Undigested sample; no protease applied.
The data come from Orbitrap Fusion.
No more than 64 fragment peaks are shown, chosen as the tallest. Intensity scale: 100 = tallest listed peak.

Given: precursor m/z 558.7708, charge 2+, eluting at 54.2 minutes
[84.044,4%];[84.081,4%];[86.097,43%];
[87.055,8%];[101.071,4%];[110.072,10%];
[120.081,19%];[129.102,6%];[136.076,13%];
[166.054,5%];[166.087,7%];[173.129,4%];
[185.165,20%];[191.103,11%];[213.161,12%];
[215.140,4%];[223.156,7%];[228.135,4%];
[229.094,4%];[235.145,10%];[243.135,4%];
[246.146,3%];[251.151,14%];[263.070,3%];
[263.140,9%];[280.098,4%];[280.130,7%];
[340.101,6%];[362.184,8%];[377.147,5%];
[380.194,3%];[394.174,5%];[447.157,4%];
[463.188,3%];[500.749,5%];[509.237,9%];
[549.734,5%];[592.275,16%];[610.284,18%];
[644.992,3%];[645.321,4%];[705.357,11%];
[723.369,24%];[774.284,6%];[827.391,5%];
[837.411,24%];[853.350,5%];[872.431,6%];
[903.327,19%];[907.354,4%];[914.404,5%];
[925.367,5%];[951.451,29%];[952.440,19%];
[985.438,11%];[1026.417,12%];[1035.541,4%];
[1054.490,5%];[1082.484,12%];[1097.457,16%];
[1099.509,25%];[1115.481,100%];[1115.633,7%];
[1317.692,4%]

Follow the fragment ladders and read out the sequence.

Precursor m/z 558.7708 at 2+ works out to 1115.527 Da neutral mass.

Starting from water plus a proton (19.018), the y series reads from the C-terminus:
y1 166.087: +147.069 = F
y2 280.130: +114.043 = N
y3 394.174: +114.044 = N
What is left from the last y ion to MH+: 722.36 = a gap, left open

b ladder from the N-terminus, baseline proton = 1.007:
b2 251.151: +250.144 = a gap that could be H + L/I
b3 380.194: +129.043 = E
b4 509.237: +129.043 = E
b5 610.284: +101.047 = T
b6 723.369: +113.085 = L/I
b7 837.411: +114.042 = N
b8 951.451: +114.040 = N
Mass difference, last b ion to MH+ minus H2O: 147.07 = F

Result: <250.144>EETLNNF, incomplete where a mass is shown. I and L are not distinguished.

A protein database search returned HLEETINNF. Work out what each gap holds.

250.144 = HL (calculated 250.143)
The peptide's calculated mass is 1115.525 Da.

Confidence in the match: high
Annotated peaks:
ion	m/z
imm(L/I)	86.097
b8	951.451
b6	723.369
b7	837.411
imm(F)	120.081
b5	610.284
b5-H2O	592.275
b2	251.151
b6-H2O	705.357
imm(H)	110.072
b4	509.237
imm(N)	87.055
b6++	362.184
y1	166.087
a2	223.156
y2	280.130
y3	394.174
y3-NH3	377.147
imm(E-H2O)	84.044
b3	380.194